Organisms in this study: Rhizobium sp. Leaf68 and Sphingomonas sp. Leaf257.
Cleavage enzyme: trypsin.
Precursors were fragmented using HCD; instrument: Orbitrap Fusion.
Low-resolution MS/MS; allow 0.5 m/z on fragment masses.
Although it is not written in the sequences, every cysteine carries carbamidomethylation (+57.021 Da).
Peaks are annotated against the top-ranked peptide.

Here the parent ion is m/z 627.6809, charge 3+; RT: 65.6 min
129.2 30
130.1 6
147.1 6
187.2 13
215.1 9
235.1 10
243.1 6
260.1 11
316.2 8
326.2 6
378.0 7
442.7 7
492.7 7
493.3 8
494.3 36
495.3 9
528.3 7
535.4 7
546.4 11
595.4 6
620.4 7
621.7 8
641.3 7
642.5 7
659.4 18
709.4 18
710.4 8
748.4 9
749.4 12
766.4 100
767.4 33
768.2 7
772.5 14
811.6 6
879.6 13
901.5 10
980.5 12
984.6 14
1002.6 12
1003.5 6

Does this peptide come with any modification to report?
No.

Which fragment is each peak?
- y1, 147.1
- y4, 494.3
- y5, 595.4
- y6, 709.4
- y7, 766.4
- y8, 879.6
- y9, 980.5
- b6, 659.4
- b7, 772.5
- b8, 901.5
- b9, 1002.6
- y1-H2O, 129.2
- y7-H2O, 748.4
- y7-NH3, 749.4
- b5-H2O, 528.3
- b6-H2O, 641.3
- b6-NH3, 642.5
- b9-H2O, 984.6
- b9-H2O²⁺, 492.7
- b2 or y2, 260.1
- b5 or y10-H2O²⁺, 546.4
- prec-H2O³⁺, 621.7
- y4 isotope, 495.3
- y6 isotope, 710.4
- y7 isotope, 767.4
- b9 isotope, 1003.5

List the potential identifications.
#1 MKANTILETIGNTPHIK, 99%